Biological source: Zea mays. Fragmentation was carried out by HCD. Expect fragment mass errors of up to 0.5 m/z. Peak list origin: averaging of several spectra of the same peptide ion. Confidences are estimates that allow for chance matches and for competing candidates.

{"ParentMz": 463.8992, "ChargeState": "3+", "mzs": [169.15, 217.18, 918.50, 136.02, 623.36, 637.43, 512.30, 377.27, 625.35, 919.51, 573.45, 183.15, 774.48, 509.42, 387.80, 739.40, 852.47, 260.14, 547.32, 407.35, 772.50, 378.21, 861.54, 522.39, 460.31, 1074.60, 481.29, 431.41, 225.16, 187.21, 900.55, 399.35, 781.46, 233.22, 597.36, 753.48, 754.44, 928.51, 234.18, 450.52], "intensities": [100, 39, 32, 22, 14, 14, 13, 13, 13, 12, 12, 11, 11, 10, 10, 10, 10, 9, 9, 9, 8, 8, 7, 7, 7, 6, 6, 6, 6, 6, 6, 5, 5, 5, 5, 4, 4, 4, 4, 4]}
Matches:
#1 LMAGVGSHDDLFK: 99%
Mods: none
Elemental formula: C61H96N16O19S
Bonds covered: 9 of 12
Matched peaks: 187.21 b4++, 217.18 a2, 377.27 b8++, 387.80 y6++, 407.35 y3, 431.41 y7++, 509.42 y9++, 522.39 y4, 573.45 y11++, 637.43 y5, 753.48 b8, 774.48 y6, 861.54 y7, 900.55 y8-H2O, 918.50 y8, 919.51 y8 13C, 1074.60 y10